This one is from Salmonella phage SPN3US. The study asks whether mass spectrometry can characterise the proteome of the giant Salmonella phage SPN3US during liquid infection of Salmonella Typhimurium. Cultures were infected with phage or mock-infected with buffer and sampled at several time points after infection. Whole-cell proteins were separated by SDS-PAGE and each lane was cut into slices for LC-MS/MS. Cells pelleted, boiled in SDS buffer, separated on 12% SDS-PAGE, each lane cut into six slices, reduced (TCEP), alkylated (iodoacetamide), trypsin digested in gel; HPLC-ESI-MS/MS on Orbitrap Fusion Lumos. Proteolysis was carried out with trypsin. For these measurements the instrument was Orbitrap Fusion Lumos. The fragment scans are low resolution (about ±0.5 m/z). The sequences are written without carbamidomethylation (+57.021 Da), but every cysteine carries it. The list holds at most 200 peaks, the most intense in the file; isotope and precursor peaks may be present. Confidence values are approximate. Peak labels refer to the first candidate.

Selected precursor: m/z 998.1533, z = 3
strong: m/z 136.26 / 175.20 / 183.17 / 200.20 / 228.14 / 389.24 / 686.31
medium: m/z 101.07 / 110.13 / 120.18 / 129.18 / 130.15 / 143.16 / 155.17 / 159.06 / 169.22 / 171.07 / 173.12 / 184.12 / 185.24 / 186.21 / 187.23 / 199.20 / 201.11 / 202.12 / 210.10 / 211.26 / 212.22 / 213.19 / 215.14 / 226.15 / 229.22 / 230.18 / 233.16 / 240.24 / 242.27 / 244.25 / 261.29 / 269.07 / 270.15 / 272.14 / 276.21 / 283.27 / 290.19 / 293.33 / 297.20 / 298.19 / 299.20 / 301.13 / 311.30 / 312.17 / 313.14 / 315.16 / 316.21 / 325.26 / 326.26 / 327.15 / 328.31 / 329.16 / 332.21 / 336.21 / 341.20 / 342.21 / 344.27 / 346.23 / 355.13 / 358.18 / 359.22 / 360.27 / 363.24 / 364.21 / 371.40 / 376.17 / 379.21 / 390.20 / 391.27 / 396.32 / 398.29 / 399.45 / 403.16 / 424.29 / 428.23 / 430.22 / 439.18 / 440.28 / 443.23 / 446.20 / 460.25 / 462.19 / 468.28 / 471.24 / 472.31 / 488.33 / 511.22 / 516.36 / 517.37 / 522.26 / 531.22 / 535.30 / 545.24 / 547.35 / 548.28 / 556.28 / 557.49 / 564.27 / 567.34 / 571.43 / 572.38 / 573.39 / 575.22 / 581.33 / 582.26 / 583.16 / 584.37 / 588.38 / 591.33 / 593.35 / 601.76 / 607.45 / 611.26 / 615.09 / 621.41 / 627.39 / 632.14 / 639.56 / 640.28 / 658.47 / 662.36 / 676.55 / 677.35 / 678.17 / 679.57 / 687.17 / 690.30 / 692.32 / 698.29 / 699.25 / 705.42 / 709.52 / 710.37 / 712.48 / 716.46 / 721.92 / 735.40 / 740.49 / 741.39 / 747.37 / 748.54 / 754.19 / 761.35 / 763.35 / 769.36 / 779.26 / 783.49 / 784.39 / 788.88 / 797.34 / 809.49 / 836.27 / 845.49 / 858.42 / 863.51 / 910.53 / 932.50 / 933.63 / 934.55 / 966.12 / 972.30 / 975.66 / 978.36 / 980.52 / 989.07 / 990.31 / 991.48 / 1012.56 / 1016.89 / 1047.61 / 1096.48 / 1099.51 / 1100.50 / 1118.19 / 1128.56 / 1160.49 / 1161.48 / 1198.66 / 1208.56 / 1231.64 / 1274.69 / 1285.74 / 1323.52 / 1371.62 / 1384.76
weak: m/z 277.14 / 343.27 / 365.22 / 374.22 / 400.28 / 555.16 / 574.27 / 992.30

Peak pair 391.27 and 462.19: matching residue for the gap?
A residue mass of 71.04, that of alanine (A), matches the observed gap of 70.92.

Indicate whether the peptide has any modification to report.
No.

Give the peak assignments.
{"175.20": "y(1) +R", "276.21": "y(2) +T", "389.24": "y(3) +L", "517.37": "y(4) +Q", "588.38": "y(5) +A", "716.46": "y(6) +Q", "845.49": "y(7) +E", "932.50": "y(8) +S", "1047.61": "y(9) +D", "1161.48": "y(10) +N", "1274.69": "y(11) +L", "1371.62": "y(12) +P", "686.31": "y(12)++", "721.92": "y(13)++ +A", "228.14": "b(2) +NI", "391.27": "b(3) +Y", "462.19": "b(4) +A", "591.33": "b(5) +E", "1208.56": "b(10)", "374.22": "b(3)-NH3", "200.20": "a(2)", "363.24": "a(3)", "110.13": "imm H", "120.18": "imm F", "136.26": "imm Y", "390.20": "y(3) M+1", "933.63": "y(8) M+1"}

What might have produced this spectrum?
NIYAEYVHFADLNAPLNDSEQAQLTR
Estimated probability: 99%

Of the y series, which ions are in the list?
y1, y2, y3, y4, y5, y6, y7, y8, y9, y10, y11, y12 and y13.

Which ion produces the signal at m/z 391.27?
m/z 391.27 is due to b(3), that is, the first 3 residues (NIY), charge 1+.